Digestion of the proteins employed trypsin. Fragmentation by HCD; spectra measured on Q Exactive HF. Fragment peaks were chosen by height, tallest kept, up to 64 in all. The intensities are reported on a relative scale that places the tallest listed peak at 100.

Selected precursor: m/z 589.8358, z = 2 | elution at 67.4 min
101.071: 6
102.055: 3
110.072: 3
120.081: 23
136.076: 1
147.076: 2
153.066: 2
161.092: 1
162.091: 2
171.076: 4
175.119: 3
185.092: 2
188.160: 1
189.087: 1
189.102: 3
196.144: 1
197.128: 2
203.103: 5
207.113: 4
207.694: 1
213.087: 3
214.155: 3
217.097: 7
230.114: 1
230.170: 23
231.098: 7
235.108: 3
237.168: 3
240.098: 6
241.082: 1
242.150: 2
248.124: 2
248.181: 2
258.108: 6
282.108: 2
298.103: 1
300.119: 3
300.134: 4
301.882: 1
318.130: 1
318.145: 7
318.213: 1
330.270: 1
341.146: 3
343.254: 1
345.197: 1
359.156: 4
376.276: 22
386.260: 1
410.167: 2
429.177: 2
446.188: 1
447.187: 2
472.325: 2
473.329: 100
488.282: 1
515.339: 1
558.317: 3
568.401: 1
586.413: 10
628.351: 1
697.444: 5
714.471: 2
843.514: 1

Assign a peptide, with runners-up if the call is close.
FSTEQLPK[TMT6plex]
ID confidence: 0.99

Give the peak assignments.
101.071 -> imm Q | 102.055 -> imm E | 120.081 -> imm F | 161.092 -> int ST-CO | 171.076 -> int ST-H2O | 189.087 -> int ST | 203.103 -> int TE-CO | 207.113 -> a2 | 213.087 -> int TE-H2O | 214.155 -> int QL-CO | 217.097 -> b2-H2O | 230.114 -> int EQ-CO | 230.170 -> tag ion | 231.098 -> int TE | 235.108 -> b2 | 240.098 -> int EQ-H2O | 242.150 -> int QL | 258.108 -> int EQ | 300.119 -> int STE-H2O | 318.130 -> int STE | 318.145 -> b3-H2O | 341.146 -> int TEQ-H2O | 359.156 -> int TEQ | 376.276 -> y1 | 446.188 -> int STEQ | 447.187 -> b4-H2O | 473.329 -> y2 | 568.401 -> y3-H2O | 586.413 -> y3 | 697.444 -> y4-NH3 | 714.471 -> y4 | 843.514 -> y5

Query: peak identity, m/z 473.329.
The peak at m/z 473.329 is assigned to y2, which represents the last 2 residues (PK), charge 1+.

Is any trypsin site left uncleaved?
Count: 0.

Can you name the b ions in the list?
b2.

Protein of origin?
Transcription factor A, mitochondrial (Tfam, P40630), residues 59 to 66.